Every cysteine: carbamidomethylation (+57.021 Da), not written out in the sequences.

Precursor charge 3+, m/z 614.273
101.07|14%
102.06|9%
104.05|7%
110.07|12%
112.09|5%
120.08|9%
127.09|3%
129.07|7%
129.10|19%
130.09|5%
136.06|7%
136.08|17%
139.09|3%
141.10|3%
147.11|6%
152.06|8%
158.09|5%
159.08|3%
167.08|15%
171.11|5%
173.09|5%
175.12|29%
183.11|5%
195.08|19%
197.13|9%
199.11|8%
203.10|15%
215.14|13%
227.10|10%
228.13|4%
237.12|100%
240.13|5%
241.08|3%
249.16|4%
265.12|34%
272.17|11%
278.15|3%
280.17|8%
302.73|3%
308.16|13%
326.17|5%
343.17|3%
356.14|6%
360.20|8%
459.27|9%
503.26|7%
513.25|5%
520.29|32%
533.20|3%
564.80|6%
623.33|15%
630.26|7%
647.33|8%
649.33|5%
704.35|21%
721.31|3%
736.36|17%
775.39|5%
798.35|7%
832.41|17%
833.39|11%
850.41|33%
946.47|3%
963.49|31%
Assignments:
y1	175.12
y3	360.20
y4	459.27
y6	647.33
y7	704.35
y8	775.39
y9	832.41
y1-17	158.09
y3-17	343.17
b5-98	533.20
b6-98	630.26
b8-98	798.35
imm. M	104.05
imm. R-17	112.09
What it could be: {"SM(ox)TNT(ph)PPALGAGGMVNAR": 0.75, "S(ph)M(ox)TNTPPALGAGGMVNAR": 0.15}
These differ only in where the modification sits.
Precursor neutral mass: 1839.797 Da

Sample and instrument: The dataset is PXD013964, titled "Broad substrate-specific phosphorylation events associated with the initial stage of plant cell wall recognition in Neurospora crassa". The biological material was derived from Neurospora crassa. The digesting enzyme was trypsin. Spectrometer: Q Exactive.